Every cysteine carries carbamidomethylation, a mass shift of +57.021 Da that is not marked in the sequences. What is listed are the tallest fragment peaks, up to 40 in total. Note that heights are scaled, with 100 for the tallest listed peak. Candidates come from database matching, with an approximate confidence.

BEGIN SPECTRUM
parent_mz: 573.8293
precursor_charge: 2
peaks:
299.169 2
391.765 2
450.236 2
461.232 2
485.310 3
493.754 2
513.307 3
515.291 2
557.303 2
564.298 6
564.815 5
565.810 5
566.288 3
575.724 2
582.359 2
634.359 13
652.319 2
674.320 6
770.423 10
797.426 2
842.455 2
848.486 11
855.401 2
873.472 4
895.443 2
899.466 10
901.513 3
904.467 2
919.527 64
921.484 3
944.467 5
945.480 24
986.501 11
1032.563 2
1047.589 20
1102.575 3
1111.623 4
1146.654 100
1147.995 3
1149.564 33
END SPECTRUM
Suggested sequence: VQAK(+86.04)SWTLK
Chance of being right: 0.90
Modifications: hydroxyisobutyrylation on K4
Monoisotopic mass: 1145.6445 Da
Error: -0.4 ppm
Share of listed intensity explained: 59%
Species: Mus musculus
Order taken from the database: S5-K9
Fragment matches: 299.17 (b_3) | 485.31 (a_4) | 513.31 (b_4) | 515.29 (y_8-H2O++) | 564.82 (parent-H2O++) | 634.36 (y_5) | 848.49 (y_6) | 901.51 (y_7-H2O) | 919.53 (y_7) | 1047.59 (y_8) | 1146.65 (parent)

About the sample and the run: The sample is from Mus musculus. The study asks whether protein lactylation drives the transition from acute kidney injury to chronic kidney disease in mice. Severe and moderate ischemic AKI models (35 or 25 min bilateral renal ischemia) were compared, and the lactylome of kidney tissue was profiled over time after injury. Recorded for this sample: material: kidney. Peptides were generated by digestion with trypsin. For these measurements the instrument was timsTOF Pro. Where isotope peaks gave a fragment's charge, it was converted to its singly charged m/z.